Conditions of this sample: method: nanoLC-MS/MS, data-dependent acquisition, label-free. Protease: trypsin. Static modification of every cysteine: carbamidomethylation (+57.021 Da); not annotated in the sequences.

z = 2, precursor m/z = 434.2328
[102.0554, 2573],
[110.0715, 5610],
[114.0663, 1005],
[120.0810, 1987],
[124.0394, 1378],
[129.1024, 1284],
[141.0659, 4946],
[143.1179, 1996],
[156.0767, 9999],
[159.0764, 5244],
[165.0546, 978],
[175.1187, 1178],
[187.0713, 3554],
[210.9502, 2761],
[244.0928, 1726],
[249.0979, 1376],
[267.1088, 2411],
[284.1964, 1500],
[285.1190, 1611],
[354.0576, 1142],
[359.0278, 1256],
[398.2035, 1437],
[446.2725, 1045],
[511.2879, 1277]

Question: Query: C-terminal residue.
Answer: Histidine, written H.

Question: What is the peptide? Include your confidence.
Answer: GEGLILEH
Certainty: 0.99
Other candidates: none

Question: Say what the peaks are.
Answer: 156.0767 y1, 110.0715 imm. H, 159.0764 a2, 187.0713 b2, 102.0554 imm. E, 267.1088 y2-H2O, 244.0928 b3, 285.1190 y2, 284.1964 GLI internal, 398.2035 y3, 511.2879 y4

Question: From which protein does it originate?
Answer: Amino acid transporter heavy chain SLC3A1 (Slc3a1, Q64319), residues 641 to 648.